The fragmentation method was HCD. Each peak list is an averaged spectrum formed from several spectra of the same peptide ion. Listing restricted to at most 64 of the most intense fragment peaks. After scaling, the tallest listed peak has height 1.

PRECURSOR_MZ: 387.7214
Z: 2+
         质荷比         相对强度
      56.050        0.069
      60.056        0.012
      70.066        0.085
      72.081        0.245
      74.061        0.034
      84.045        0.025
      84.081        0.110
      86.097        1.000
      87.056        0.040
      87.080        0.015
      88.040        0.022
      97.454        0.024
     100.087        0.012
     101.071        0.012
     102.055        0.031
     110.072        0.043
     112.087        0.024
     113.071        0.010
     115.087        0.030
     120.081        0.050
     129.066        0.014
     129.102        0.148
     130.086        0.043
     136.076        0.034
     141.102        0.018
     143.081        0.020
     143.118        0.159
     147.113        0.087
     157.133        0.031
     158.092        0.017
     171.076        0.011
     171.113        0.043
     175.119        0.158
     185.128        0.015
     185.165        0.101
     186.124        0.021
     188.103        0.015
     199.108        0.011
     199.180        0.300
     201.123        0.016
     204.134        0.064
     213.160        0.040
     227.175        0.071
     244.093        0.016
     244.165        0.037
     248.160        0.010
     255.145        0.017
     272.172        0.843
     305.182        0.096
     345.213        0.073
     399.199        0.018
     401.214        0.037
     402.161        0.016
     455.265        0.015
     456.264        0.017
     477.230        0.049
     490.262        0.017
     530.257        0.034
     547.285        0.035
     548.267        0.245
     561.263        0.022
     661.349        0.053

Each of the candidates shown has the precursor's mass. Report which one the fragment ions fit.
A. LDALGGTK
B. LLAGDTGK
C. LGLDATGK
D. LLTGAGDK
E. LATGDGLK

LLAGDTGK (B).

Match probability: 0.99
Fragment assignments: 147.113 [y1+]; 204.134 [y2+]; 305.182 [y3+]; 477.230 [y5+]; 548.267 [y6+]; 661.349 [y7+]; 227.175 [b2+]; 129.102 [y1-H2O+]; 130.086 [y1-NH3+]; 186.124 [y2-H2O+]; 530.257 [y6-H2O+]; 199.180 [a2+]; 101.071 [int(AG-CO)]; 129.066 [int(AG)]; 157.133 [int(LA-CO)]; 185.128 [int(LA)]; 244.093 [int(AGD)]; 74.061 [imm T]; 84.081 [imm K-NH3]; 86.097 [imm L/I]; 88.040 [imm D]